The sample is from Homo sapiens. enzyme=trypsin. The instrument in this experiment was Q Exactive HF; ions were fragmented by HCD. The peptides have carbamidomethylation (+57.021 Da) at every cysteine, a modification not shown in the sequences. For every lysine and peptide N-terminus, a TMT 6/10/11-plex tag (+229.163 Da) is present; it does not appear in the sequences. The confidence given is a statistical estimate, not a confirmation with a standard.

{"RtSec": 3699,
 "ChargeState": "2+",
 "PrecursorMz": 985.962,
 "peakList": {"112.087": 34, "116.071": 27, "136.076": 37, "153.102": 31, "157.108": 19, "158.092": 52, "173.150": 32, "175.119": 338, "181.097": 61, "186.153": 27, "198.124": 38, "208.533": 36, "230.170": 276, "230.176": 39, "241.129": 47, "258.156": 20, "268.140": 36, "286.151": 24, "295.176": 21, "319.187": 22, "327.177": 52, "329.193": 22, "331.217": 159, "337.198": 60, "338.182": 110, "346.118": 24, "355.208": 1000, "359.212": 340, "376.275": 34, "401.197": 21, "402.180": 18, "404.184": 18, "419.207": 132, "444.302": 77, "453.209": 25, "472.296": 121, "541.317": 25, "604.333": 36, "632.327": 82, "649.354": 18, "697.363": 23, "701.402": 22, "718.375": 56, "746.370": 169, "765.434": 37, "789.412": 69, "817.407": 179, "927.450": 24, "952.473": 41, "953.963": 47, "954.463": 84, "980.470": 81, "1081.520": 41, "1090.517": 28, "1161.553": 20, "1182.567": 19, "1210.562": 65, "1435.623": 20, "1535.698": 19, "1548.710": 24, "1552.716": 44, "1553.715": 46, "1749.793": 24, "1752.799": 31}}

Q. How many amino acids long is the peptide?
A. A total of 14 residues.

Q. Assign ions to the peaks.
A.
R-NH3 immonium	112.087
Y immonium	136.076
y(1)-H2O	157.108
y(1)-NH3	158.092
y(1)	175.119
tag ion	230.170
y(2)-CH4SO	258.156
a(1)	331.217
CNA internal	346.118
y(3)-CH4SO	355.208
b(1)	359.212
y(3)-H2O	401.197
y(3)-NH3	402.180
y(3)	419.207
a(2)	444.302
b(2)	472.296
a(3)	604.333
b(3)	632.327
y(6)-CH4SO	697.363
a(4)	718.375
b(4)	746.370
a(5)	789.412
b(5)	817.407
y(8)-CH4SO	927.450
a(6)	952.473
precursor-CH4SO²⁺	953.963
precursor-CH4SO²⁺ iso1	954.463
b(6)	980.470
b(7)	1081.520
y(9)-CH4SO	1090.517
y(10)-CH4SO	1161.553
a(8)	1182.567
b(8)	1210.562
y(12)-CH4SO	1435.623
b(11)-NH3	1535.698
y(13)-CH4SO	1548.710
b(11)	1552.716
b(11) iso1	1553.715

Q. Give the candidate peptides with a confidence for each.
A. EICNAYTELNDPM(+15.99)R (0.99)

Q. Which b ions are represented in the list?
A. b1, b2, b3, b4, b5, b6, b7, b8 and b11.

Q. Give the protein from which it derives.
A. Lysine--tRNA ligase (KARS1, Q15046), residues 494 to 507.